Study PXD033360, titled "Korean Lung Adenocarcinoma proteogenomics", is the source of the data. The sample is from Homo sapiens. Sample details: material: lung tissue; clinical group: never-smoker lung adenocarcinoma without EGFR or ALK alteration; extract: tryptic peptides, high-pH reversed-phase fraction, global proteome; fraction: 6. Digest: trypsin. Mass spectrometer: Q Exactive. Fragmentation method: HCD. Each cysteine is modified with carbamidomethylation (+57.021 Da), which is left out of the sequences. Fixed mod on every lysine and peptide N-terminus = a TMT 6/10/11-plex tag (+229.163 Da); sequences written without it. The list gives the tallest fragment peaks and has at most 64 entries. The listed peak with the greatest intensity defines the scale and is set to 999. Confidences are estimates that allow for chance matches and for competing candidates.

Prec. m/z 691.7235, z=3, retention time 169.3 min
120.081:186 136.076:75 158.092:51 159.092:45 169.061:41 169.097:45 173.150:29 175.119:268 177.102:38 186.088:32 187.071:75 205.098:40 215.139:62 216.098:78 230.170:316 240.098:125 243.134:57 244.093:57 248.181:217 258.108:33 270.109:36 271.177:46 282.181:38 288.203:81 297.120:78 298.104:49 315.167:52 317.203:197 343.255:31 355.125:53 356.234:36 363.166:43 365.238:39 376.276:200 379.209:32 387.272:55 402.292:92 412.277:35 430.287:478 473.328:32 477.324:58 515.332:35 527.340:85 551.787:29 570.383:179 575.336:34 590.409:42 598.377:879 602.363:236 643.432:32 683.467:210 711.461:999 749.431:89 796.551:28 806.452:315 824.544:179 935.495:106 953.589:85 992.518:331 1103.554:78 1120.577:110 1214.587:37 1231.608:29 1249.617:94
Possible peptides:
1. SLPALIEQGEGFSQVLR (secure)
Mass error: +0.9 ppm
Bond coverage: 16 of 16
Order not shown by the fragments: none
Interpreted peaks: [(120.081, "immonium F"), (158.092, "y1-NH3"), (169.061, "internal-GE-H2O"), (169.097, "internal-PA"), (175.119, "y1"), (177.102, "internal-GF-CO"), (186.088, "internal-QG"), (187.071, "internal-GE"), (205.098, "internal-GF"), (215.139, "internal-IE-CO"), (216.098, "internal-SQ"), (230.170, "tag ion"), (240.098, "internal-EQ-H2O"), (243.134, "internal-IE"), (244.093, "internal-GEG"), (258.108, "internal-EQ"), (271.177, "y2-NH3"), (282.181, "internal-LPA"), (288.203, "y2"), (315.167, "internal-SQV"), (317.203, "b1"), (363.166, "internal-FSQ"), (387.272, "y3"), (402.292, "a2"), (412.277, "b2-H2O"), (430.287, "b2"), (515.332, "y4"), (527.340, "b3"), (551.787, "y10-H2O^2"), (570.383, "a4"), (598.377, "b4"), (602.363, "y5"), (683.467, "a5"), (711.461, "b5"), (749.431, "y6"), (796.551, "a6"), (806.452, "y7"), (824.544, "b6"), (935.495, "y8"), (953.589, "b7"), (992.518, "y9"), (1103.554, "y10-NH3"), (1120.577, "y10"), (1231.608, "y11-H2O"), (1249.617, "y11")]